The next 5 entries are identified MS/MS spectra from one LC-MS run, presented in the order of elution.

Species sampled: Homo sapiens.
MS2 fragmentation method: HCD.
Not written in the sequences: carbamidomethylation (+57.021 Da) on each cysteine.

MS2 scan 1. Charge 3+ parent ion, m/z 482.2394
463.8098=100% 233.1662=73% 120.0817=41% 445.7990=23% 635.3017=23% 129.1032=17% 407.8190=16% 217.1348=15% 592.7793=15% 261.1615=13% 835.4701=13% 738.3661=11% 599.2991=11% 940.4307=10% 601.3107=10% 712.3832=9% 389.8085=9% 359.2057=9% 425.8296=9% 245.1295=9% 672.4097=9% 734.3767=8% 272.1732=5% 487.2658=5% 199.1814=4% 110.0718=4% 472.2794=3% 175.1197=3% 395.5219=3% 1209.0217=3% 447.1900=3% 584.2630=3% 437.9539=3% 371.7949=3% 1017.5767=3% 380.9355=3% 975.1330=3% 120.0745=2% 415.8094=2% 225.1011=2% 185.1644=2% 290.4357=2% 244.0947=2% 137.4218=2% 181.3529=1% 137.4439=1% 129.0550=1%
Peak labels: 233.1662 = a2, 120.0817 = F immonium, 592.7793 = y10(2+), 261.1615 = b2, 738.3661 = y6, 940.4307 = y8, 601.3107 = y5, 359.2057 = y3, 272.1732 = y2, 487.2658 = y4, 110.0718 = H immonium, 175.1197 = y1, 395.5219 = y10(3+), 447.1900 = int PFSD, 584.2630 = y10-NH3(2+)
Candidate: FIPFSDHNQSPR
Estimated probability: 0.99
Protein's organism: Homo sapiens
Observed mass: 1443.696 Da
Residues the ladder does not order: F1-I2, P3-F4, S5-D6

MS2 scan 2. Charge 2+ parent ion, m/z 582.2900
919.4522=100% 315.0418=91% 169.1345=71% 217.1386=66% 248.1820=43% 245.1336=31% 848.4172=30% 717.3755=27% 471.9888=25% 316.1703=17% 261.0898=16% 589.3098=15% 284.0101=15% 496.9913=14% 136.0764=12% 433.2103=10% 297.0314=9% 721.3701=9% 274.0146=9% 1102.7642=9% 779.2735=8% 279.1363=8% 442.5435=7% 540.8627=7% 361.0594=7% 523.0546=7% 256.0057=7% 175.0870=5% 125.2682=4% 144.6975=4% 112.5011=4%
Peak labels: 919.4522 = y8, 217.1386 = a2, 245.1336 = b2, 848.4172 = y7, 717.3755 = y6, 316.1703 = b3, 589.3098 = y5, 136.0764 = Y immonium, 433.2103 = y4, 279.1363 = y2
Candidate: LMAMQRPGPY
Estimated probability: 0.99
Observed mass: 1162.565 Da
Residues the ladder does not order: L1-M2, P7-G8, P9-Y10

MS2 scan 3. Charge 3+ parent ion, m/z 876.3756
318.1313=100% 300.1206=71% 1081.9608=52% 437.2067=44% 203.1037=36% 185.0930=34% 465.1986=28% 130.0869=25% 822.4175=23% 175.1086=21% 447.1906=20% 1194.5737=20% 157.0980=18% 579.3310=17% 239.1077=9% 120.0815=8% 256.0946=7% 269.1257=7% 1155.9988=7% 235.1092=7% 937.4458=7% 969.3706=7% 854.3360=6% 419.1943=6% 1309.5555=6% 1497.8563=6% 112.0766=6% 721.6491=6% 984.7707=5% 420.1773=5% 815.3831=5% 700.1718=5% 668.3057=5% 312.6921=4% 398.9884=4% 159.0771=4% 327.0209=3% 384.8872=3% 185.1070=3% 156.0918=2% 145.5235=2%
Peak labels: 318.1313 = b3, 300.1206 = b3-H2O, 1081.9608 = y18(2+), 437.2067 = a4, 203.1037 = b2, 185.0930 = b2-H2O, 465.1986 = b4, 130.0869 = y1-NH3, 822.4175 = y6, 175.1086 = a2, 447.1906 = b4-H2O, 1194.5737 = y9, 579.3310 = y4, 120.0815 = F immonium, 269.1257 = int PGN, 937.4458 = y7
Candidate: TTDFPGNYSGYDDAWDQDRFEK
Estimated probability: 0.90
Protein's organism: Homo sapiens
Observed mass: 2626.105 Da
Residues the ladder does not order: P5-D13, A14-W15, Q17-D18, R19-K22

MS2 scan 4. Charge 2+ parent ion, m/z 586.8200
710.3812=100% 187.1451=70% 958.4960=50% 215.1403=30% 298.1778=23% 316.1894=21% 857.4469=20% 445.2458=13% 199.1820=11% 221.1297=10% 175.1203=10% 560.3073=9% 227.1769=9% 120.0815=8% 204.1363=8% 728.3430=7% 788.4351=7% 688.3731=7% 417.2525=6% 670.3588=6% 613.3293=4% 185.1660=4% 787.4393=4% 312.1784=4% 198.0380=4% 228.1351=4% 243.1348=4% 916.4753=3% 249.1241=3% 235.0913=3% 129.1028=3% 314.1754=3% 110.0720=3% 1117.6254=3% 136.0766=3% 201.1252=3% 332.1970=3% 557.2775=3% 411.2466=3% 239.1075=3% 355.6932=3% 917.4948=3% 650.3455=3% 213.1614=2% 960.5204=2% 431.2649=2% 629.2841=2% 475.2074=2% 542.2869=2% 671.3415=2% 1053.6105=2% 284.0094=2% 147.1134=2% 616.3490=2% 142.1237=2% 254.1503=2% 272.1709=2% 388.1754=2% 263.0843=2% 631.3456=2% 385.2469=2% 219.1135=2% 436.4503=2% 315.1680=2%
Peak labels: 710.3812 = y6, 187.1451 = a2, 958.4960 = y8, 215.1403 = b2, 298.1778 = b3-H2O, 316.1894 = b3, 857.4469 = y7, 445.2458 = b4-H2O, 221.1297 = int TF-CO, 175.1203 = y1, 560.3073 = b5, 120.0815 = F immonium, 613.3293 = y5, 312.1784 = y2, 249.1241 = int TF, 110.0720 = H immonium, 411.2466 = y3, 355.6932 = y6(2+), 542.2869 = y4, 631.3456 = b6
Candidate: TITFPAMVHR
Estimated probability: 0.99
Protein's organism: Homo sapiens
Observed mass: 1171.625 Da
Residues the ladder does not order: T1-I2

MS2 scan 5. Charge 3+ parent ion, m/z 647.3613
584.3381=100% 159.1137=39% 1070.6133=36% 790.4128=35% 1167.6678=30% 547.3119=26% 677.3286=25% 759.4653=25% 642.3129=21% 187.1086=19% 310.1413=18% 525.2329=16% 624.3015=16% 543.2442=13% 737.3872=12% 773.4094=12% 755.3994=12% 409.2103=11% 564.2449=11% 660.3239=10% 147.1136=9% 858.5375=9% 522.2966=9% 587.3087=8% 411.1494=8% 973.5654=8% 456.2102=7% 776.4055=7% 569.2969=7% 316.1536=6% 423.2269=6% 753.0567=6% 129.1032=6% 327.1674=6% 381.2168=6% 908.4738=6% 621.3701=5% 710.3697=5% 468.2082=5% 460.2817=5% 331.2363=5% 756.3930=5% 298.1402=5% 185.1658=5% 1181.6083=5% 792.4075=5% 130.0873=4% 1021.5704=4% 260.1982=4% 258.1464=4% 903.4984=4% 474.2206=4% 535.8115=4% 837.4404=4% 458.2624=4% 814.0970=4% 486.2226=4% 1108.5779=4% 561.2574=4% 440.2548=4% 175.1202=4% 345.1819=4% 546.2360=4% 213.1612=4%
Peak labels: 584.3381 = y11(2+), 159.1137 = a2, 1070.6133 = y10, 1167.6678 = y11, 547.3119 = y5, 759.4653 = y7, 642.3129 = b7-H2O, 187.1086 = b2, 310.1413 = int PPD, 543.2442 = b6-H2O, 773.4094 = b8, 755.3994 = b8-H2O, 409.2103 = int PPDV, 660.3239 = b7, 147.1136 = y1, 858.5375 = y8, 522.2966 = int PPDVL, 973.5654 = y9, 316.1536 = b3, 423.2269 = int LPPD, 129.1032 = y1-H2O, 460.2817 = y4, 331.2363 = y3, 298.1402 = b3-H2O, 185.1658 = int VL-CO, 1181.6083 = b12, 130.0873 = y1-NH3, 260.1982 = y2, 258.1464 = int TGV, 535.8115 = y10(2+), 486.2226 = b5-H2O, 561.2574 = b6, 345.1819 = int STGV, 213.1612 = int VL
Candidate: SVESTGVLPPDVLVSEAIK
Estimated probability: 0.99
Protein's organism: Homo sapiens
Observed mass: 1939.062 Da
Residues the ladder does not order: S1-V2, S4-G6, L13-V14